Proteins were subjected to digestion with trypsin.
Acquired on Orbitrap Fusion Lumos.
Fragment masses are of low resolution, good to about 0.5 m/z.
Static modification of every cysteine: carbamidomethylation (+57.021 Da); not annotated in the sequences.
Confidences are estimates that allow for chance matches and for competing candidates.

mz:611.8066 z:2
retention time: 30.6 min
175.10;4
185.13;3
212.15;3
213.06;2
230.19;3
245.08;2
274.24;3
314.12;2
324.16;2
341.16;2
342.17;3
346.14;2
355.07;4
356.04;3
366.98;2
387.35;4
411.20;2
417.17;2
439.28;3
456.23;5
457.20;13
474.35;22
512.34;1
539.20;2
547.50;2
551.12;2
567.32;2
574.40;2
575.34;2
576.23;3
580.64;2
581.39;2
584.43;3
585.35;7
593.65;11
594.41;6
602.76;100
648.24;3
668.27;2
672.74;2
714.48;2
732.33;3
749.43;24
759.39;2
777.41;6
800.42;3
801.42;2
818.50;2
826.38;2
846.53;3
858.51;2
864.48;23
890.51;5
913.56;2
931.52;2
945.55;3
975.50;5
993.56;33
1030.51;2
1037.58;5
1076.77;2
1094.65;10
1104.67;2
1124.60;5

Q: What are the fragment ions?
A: 175.10 is y1, 212.15 is b2-H2O, 230.19 is b2, 274.24 is y2, 342.17 is b3-NH3, 387.35 is y3, 456.23 is b4-H2O, 457.20 is b4-NH3, 474.35 is y4, 584.43 is y5-H2O, 585.35 is y5-NH3, 602.76 is parent-H2O++, 732.33 is b6-NH3, 749.43 is y6 or b6, 818.50 is b7-H2O, 846.53 is y7-H2O, 864.48 is y7, 975.50 is y8-H2O, 993.56 is y8, 1094.65 is y9

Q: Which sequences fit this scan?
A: QTEDFQSLVR (near certain)

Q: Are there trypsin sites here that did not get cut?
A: It has none.

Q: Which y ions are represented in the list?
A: y1, y2, y3, y4, y7, y8 and y9.